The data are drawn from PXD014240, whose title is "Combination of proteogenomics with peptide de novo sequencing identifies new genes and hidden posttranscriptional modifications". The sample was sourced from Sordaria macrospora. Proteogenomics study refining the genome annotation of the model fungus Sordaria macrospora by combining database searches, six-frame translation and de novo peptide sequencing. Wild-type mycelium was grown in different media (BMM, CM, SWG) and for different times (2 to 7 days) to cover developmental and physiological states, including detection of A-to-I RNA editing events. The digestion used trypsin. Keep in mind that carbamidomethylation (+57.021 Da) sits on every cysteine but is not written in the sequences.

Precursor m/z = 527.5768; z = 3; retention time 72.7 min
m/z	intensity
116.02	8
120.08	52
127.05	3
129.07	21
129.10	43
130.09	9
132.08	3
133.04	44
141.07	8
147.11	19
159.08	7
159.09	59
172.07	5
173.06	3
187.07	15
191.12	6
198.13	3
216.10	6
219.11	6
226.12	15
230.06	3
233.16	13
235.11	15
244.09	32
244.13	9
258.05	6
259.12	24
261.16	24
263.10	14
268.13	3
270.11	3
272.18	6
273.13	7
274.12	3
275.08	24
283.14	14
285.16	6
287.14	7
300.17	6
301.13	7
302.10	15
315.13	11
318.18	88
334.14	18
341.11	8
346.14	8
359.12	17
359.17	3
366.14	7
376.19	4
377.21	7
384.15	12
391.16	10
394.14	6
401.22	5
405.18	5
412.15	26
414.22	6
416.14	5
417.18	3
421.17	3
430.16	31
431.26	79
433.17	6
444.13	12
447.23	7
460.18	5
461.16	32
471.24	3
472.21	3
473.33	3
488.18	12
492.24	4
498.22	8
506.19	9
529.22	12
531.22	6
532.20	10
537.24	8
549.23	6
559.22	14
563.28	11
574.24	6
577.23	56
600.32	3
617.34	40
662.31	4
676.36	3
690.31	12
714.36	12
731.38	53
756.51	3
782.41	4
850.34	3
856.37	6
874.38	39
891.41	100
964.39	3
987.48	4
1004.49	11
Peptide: AGDADFICNWLGNK
Confidence: 0.99
Modifications: only the fixed ones
Elemental formula: C69H101N19O22S
Theoretical neutral mass: 1579.7089 Da
Precursor mass error: -0.2 ppm
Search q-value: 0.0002
From protein: Carboxypeptidase (SMACR_01911, A0A8S8ZX07)
Location: 466-479
Precursor neutral mass: 1579.709 Da
Specificity: one end was not made by the enzyme
Annotation:
imm. F 120.08
b2 129.07
y1-H2O 129.10
y1-NH3 130.09
imm. C(cam) 133.04
y1 147.11
int DA-CO 159.08
imm. W 159.09
int GN 172.07
int GD 173.06
int DA 187.07
a3 216.10
int DF-CO 235.11
b3 244.09
y2-NH3 244.13
y2 261.16
int DF 263.10
int WL-CO 272.18
int NW-CO 273.13
int IC 274.12
int CN 275.08
int LGN 285.16
a4 287.14
int WL 300.17
int NW 301.13
int DAD 302.10
b4 315.13
y3 318.18
int ADF 334.14
int GDAD 359.12
int DFI 376.19
b5-H2O 412.15
int NWL 414.22
b5 430.16
y4 431.26
int ADFI 447.23
int CNW 461.16
int NWLG 471.24
a6 549.23
b6-H2O 559.22
int ICNW 574.24
b6 577.23
y5-NH3 600.32
y5 617.34
a7 662.31
b7 690.31
y6-NH3 714.36
y6 731.38
b8 850.34
y7-NH3 874.38
y7 891.41
b9 964.39
y8-NH3 987.48
y8 1004.49